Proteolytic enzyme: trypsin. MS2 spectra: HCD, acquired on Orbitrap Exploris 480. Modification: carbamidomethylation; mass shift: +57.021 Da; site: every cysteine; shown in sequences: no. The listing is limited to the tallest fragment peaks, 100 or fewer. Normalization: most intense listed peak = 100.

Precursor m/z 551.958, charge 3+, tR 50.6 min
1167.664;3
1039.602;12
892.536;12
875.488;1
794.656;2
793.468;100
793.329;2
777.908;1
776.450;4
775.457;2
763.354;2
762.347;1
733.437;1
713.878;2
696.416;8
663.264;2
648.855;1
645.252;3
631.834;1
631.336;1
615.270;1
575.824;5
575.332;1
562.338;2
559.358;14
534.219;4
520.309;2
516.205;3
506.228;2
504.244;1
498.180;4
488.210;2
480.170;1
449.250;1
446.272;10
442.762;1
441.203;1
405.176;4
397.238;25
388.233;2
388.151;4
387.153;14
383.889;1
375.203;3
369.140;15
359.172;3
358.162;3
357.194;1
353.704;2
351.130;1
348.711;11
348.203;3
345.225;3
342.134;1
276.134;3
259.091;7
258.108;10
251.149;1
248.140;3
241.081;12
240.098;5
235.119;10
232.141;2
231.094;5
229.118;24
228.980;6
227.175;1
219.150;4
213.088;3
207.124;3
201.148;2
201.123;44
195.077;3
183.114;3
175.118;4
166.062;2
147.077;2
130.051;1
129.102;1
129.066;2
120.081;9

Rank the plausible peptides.
VEEEQFVPHLTLGR (prob. 99%)

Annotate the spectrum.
[(120.081, "immonium F"), (175.118, "y1"), (201.123, "a2"), (207.124, "int PH-CO"), (229.118, "b2"), (232.141, "y2"), (235.119, "int PH"), (240.098, "int EQ-H2O"), (241.081, "int EE-H2O"), (248.140, "int QF-CO"), (251.149, "int HL"), (258.108, "int EQ"), (259.091, "int EE"), (276.134, "int QF"), (345.225, "y3"), (348.203, "int PHL"), (348.711, "y6 2+"), (358.162, "b3"), (369.140, "int EEQ-H2O"), (375.203, "int QFV"), (387.153, "int EEQ"), (388.233, "y7-H2O 2+"), (397.238, "y7 2+"), (405.176, "int EQF"), (446.272, "y4"), (449.250, "int PHLT"), (504.244, "int EQFV"), (520.309, "y9 2+"), (534.219, "int EEQF"), (559.358, "y5"), (562.338, "int PHLTL"), (575.332, "y10-H2O 2+"), (575.824, "y10-NH3 2+"), (648.855, "y11 2+"), (696.416, "y6"), (775.457, "y7-H2O"), (776.450, "y7-NH3"), (777.908, "y13 2+"), (793.468, "y7"), (892.536, "y8"), (1039.602, "y9"), (1167.664, "y10")]

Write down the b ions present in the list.
b2 and b3.

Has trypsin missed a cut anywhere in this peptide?
It has none.

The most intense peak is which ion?
At m/z 793.468 the ion is y7, which denotes the last 7 residues (PHLTLGR), charge 1+.

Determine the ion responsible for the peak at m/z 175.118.
Peak m/z 175.118 -> y1: the last residue (R), charge 1+.